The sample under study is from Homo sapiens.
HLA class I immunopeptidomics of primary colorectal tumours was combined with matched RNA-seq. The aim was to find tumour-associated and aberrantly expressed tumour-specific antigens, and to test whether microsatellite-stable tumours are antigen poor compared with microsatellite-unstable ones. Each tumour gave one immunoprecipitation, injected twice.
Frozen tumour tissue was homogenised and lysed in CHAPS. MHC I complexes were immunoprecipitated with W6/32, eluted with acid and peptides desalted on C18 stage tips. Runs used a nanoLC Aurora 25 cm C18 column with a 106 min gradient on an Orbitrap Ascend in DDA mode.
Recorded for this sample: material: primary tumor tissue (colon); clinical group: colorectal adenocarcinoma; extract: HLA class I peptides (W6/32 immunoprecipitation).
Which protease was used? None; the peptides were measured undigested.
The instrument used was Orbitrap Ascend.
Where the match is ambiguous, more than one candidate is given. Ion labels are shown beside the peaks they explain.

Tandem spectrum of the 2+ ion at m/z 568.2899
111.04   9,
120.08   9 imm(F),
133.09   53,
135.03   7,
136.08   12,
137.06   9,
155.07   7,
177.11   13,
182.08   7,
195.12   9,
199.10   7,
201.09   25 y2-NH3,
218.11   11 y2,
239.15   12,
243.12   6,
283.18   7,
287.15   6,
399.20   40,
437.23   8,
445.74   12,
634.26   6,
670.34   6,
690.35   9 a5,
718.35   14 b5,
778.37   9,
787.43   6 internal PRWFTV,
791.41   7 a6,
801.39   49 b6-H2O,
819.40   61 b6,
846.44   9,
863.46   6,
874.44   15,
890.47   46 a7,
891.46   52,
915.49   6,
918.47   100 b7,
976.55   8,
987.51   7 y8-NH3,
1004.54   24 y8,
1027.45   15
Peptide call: MPRWFTVQA
Chance of being right: 0.98
Modified residues: none | Chemical formula: C53H78N14O12S | Monoisotopic mass: 1134.5644 Da | Taxon: Homo sapiens